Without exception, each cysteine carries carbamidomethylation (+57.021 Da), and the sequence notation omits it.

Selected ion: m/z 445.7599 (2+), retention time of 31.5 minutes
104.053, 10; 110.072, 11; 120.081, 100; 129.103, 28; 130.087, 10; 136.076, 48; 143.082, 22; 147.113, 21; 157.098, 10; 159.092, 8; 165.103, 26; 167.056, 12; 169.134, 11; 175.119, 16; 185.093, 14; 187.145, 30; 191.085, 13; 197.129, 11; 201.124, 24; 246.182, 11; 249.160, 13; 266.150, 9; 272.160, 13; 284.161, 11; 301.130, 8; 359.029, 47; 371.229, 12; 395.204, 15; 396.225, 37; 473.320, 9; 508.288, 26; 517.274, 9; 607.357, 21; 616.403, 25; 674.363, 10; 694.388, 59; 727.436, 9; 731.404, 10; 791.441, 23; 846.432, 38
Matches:
#1 VPSVIGYR: firm
Chemical formula: C41H67N11O11
Precursor error: +3.5 ppm
Intensity explained: 34%
Bond coverage: 6 of 7
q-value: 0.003
Matched peaks:
mz,ion
136.076,Y immonium
169.134,a2
175.119,y1
197.129,b2
266.150,b3-H2O
284.161,b3
395.204,y3
396.225,y7++
508.288,y4
607.357,y5
694.388,y6
791.441,y7

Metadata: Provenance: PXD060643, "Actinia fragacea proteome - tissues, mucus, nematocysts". The sample analysed here came from Actinia fragacea. Sample conditions: extract: SDT buffer protein extract, trypsin digest. Enzyme: trypsin. Instrument: Q Exactive HF, HCD.